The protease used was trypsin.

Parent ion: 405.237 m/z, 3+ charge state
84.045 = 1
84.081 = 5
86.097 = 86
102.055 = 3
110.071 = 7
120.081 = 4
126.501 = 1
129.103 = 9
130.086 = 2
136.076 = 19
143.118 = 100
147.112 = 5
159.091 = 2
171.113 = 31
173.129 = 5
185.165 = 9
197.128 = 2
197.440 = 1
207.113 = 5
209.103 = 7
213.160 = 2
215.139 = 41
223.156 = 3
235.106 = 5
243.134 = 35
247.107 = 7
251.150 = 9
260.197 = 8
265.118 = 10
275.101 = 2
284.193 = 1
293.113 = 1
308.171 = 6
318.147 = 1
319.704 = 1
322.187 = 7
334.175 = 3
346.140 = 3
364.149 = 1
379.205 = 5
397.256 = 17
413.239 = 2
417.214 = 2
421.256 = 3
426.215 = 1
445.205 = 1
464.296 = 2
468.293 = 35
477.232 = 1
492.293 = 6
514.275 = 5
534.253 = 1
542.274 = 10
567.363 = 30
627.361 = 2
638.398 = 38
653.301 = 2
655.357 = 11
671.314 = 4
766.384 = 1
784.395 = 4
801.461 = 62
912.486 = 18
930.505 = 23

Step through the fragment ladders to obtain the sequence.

The precursor sits at m/z 405.237 with charge 3+, so the neutral mass is 1212.689 Da.

y-ion series, C-terminus onward, starting at 19.018 (water plus a proton):
y1 147.112: +128.094 = K
y2 260.197: +113.085 = L/I
y3 397.256: +137.059 = H
y4 468.293: +71.037 = A
y5 567.363: +99.070 = V
y6 638.398: +71.035 = A
y7 801.461: +163.063 = Y
y8 930.505: +129.044 = E
The gap from the last y ion to the whole peptide (MH+) is 283.19, which corresponds to a stretch that the mass alone does not identify

From the N-terminus, the b series, with one proton (1.007) as its origin:
b2 171.113: +170.106 = a gap that could be A + V, or G + L/I
b3 284.193: +113.080 = L/I
b4 413.239: +129.046 = E

These singly charged ions give only part of the sequence: [170.106 Da]LEYAVAHLK. L is written for L/I.

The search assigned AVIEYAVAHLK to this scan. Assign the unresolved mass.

170.106: AV, 170.106 by calculation
Its calculated mass is 1212.687 Da, and the precursor gives 1212.689.

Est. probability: 99%
Peaks accounted for: {"143.118": "a2", "86.097": "immonium L/I", "801.461": "y7", "215.139": "int(IE-CO)", "638.398": "y6", "243.134": "int(IE)", "468.293": "y4", "171.113": "b2", "567.363": "y5", "930.505": "y8", "136.076": "immonium Y", "912.486": "y8-H2O", "397.256": "y3", "265.118": "int(EY-CO)", "129.103": "y1-H2O", "185.165": "int(VI-CO)", "251.150": "int(HL)", "260.197": "y2", "209.103": "int(AH)", "110.071": "immonium H", "322.187": "int(AHL)", "308.171": "int(VAH)", "147.112": "y1", "207.113": "int(YA-CO)", "235.106": "int(YA)", "84.081": "immonium K-NH3", "346.140": "int(EYA-H2O)", "102.055": "immonium E", "223.156": "int(HL-CO)", "334.175": "int(YAV)", "421.256": "int(VAHL)", "130.086": "y1-NH3", "275.101": "int(EY-H2O)", "413.239": "b4", "213.160": "int(VI)", "319.704": "y6++", "477.232": "int(IEYA)", "284.193": "b3", "364.149": "int(EYA)", "293.113": "int(EY)", "84.045": "immonium E-H2O"}